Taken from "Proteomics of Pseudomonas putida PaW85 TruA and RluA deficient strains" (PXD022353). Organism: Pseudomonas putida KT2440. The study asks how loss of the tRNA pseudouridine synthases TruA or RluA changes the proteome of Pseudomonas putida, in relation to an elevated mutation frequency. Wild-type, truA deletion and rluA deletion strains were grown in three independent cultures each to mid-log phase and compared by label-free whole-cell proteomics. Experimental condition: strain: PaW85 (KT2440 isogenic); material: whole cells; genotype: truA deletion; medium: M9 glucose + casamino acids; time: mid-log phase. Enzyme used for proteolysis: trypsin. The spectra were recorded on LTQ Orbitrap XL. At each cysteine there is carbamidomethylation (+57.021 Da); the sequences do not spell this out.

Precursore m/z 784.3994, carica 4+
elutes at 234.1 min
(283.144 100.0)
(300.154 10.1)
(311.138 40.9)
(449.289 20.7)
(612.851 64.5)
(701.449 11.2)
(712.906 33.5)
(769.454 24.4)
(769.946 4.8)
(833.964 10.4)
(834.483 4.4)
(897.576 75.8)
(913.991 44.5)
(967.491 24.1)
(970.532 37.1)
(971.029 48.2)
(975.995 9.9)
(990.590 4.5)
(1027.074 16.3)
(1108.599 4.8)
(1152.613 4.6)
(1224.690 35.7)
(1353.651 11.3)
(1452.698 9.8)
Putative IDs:
* FYFASDTSYILCELSLPHGPHVIGVVGR (0.90)
Mods: only the fixed ones
Precursor error: -0.3 ppm
Intensity explained: 71%
Protein match: Chromosome partitioning protein ParA (PP_0693, Q88Q05)
Species: Pseudomonas putida
Measured neutral mass: 3133.568 Da
Order taken from the database: F1-Y2, F3-S8, S15-L16, P17-H18, G19-R28
Labelled peaks: 283.14 a2 | 311.14 b2 | 612.85 y12++ | 712.91 y14++ | 769.45 y15++ | 833.96 y16++ | 913.99 y17++ | 970.53 y18++ | 971.03 y18++ isotope | 990.59 y10 | 1027.07 y19++ | 1108.60 y20++ | 1224.69 y12